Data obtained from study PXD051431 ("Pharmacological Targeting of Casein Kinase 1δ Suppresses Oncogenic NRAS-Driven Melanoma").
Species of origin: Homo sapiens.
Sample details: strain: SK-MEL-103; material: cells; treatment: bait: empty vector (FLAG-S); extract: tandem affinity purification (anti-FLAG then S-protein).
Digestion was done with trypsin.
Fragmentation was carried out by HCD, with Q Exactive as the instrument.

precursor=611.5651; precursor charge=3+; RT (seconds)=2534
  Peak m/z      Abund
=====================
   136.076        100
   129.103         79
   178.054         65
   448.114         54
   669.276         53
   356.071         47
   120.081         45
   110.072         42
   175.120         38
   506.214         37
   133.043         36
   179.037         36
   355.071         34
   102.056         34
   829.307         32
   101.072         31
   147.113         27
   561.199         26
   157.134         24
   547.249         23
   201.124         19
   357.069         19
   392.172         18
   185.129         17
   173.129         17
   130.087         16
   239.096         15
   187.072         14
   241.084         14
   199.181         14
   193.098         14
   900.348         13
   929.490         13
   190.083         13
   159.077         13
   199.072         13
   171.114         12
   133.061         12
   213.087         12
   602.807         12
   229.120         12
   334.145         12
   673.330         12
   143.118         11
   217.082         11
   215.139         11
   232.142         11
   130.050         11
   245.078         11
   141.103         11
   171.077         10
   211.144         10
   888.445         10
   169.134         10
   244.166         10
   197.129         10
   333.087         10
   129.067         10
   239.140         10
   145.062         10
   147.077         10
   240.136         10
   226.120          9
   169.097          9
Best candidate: (cam)-DC(cam)DLQEDAC(cam)YNC(cam)GR
Certainty: fairly confident
Modifications: carbamidomethylation on the N-terminus, carbamidomethylation on C2, carbamidomethylation on C9 and carbamidomethylation on C12
Calculated mass: 1831.6560 Da
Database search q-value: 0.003
Protein's organism: Homo sapiens
Matched peaks:
ion	m/z
imm Y	136.076
b3+	448.114
y5+	669.276
y1+	175.120
y4+	506.214
imm C(cam)	133.043
imm E	102.056
y6+	829.307
imm Q	101.072
b4+	561.199
y3+	392.172
y7+	900.348
y2+	232.142
b2+	333.087
a1+	145.062